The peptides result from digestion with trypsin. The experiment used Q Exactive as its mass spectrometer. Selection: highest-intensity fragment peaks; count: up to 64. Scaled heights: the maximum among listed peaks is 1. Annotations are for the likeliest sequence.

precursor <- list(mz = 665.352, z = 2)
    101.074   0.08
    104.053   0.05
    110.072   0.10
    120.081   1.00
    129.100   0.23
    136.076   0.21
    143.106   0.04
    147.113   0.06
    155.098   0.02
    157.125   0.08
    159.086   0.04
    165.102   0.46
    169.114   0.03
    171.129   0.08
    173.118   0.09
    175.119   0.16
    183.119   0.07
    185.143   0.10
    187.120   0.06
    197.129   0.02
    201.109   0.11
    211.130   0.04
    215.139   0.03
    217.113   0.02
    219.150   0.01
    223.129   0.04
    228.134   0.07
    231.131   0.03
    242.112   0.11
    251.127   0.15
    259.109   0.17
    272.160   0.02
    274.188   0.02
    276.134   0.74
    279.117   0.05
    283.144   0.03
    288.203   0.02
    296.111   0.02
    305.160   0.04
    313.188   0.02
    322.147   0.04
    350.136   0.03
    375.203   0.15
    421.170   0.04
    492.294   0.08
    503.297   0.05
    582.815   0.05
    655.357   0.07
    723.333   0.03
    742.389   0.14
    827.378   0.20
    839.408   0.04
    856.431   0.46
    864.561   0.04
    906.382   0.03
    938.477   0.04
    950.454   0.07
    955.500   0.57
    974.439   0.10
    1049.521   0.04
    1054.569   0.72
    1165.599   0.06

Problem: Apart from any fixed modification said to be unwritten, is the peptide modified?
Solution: No, none to report.

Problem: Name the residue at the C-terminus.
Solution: R = arginine.

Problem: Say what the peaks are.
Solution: 175.119 -> y1+ +R, 492.294 -> y4+ +GLF, 655.357 -> y5+ +Y, 742.389 -> y6+ +S, 856.431 -> y7+ +N, 955.500 -> y8+ +V, 1054.569 -> y9+ +V, 276.134 -> b2+ +FQ, 375.203 -> b3+ +V, 305.160 -> y2-NH3+, 839.408 -> y7-NH3+, 938.477 -> y8-NH3+, 1165.599 -> y10-NH3+, 582.815 -> y10-H2O++, 259.109 -> b2-NH3+, 228.134 -> internal QV, 313.188 -> internal VVN, 120.081 -> immonium F, 136.076 -> immonium Y

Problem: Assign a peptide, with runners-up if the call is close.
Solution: FQVVNSYGLFR [confident]

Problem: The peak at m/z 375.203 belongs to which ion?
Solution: That peak, m/z 375.203, is b3+: the first 3 residues (FQV), charge 1+.